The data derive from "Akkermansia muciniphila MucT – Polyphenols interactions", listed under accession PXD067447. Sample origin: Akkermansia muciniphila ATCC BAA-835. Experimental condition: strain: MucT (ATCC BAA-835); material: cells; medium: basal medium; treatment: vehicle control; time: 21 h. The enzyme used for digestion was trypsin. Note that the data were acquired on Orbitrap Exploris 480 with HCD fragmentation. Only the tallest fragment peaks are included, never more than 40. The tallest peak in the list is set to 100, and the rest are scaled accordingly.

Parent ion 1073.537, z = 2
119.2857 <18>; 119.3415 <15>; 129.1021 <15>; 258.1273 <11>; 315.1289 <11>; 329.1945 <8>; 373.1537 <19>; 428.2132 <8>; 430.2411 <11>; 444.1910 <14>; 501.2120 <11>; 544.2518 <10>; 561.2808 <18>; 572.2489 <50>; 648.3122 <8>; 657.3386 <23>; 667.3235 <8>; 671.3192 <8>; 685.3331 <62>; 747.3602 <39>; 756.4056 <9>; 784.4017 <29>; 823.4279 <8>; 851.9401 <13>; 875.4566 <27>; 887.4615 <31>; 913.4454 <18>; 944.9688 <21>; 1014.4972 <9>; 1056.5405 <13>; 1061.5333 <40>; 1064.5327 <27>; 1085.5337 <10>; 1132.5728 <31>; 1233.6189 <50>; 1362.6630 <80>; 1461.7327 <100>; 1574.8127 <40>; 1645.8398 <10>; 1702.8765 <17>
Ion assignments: 258.1273 = b2+ | 315.1289 = int(DAGA) | 329.1945 = y3+ | 373.1537 = b3+ | 430.2411 = y4+ | 444.1910 = b4+ | 501.2120 = b5+ | 544.2518 = y5-NH3+ | 561.2808 = y5+ | 572.2489 = b6+ | 657.3386 = a7+ | 667.3235 = b7-H2O+ | 685.3331 = b7+ | 747.3602 = y6+ | 756.4056 = a8+ | 784.4017 = b8+ | 823.4279 = y14++ | 851.9401 = y15++ | 875.4566 = y7+ | 887.4615 = y16++ | 913.4454 = b9+ | 944.9688 = y17++ | 1014.4972 = b10+ | 1061.5333 = y8+ | 1064.5327 = precursor-H2O++ | 1085.5337 = b11+ | 1132.5728 = y9+ | 1233.6189 = y10+ | 1362.6630 = y11+ | 1461.7327 = y12+ | 1574.8127 = y13+ | 1645.8398 = y14+ | 1702.8765 = y15+
Call: [Delta:H(2)C(2)]-CKDAGAIVETAWKWMTGPR
Assignment confidence: high
Explained intensity: 91% | Cleavages seen: 15 of 18 | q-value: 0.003 | Protein: UDP-glucose 4-epimerase (Amuc_1125, B2UR66) | Precursor neutral mass: 2145.059 Da | Residues the ladder does not order: C1-K2, G17-R19